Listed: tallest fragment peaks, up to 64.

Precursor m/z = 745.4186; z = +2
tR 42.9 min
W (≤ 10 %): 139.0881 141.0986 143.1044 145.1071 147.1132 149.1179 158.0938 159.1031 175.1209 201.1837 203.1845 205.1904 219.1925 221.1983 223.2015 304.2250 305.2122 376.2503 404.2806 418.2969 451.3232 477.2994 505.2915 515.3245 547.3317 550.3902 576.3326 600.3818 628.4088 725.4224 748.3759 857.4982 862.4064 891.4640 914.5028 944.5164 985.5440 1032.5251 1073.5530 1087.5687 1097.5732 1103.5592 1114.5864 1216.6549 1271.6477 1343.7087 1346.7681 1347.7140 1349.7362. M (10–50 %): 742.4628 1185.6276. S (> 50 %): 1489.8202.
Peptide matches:
1) (+304.21)-AEAGDNLGALVR, probability 99%
Modified residues: an iTRAQ 8-plex tag on the N-terminus
Monoisotopic mass: 1488.8203 Da
Precursor error: +1.6 ppm
Bond coverage: 11 of 11
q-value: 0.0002
Protein: Elongation factor Tu, mitochondrial (TUFM, P49411)
Neutral mass: 1488.823 Da
Peak annotations: {"158.0938": "y1-NH3", "175.1209": "y1", "305.2122": "cleaved tag", "376.2503": "b1", "477.2994": "a2", "505.2915": "b2", "515.3245": "y5", "576.3326": "b3", "628.4088": "y6", "725.4224": "y7-NH3", "742.4628": "y7", "748.3759": "b5", "857.4982": "y8", "862.4064": "b6", "914.5028": "y9", "985.5440": "y10", "1032.5251": "b8", "1097.5732": "y11-NH3", "1103.5592": "b9", "1114.5864": "y11", "1216.6549": "b10", "1489.8202": "p"}

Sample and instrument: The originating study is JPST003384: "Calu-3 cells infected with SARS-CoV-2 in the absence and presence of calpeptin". Source species: Homo sapiens. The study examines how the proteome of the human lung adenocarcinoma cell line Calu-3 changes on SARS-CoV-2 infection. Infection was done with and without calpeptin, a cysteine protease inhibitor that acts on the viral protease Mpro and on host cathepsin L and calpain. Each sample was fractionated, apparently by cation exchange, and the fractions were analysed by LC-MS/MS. Recorded for this sample: strain: Calu-3; material: cells. Protease: trypsin. Which instrument? TripleTOF 5600.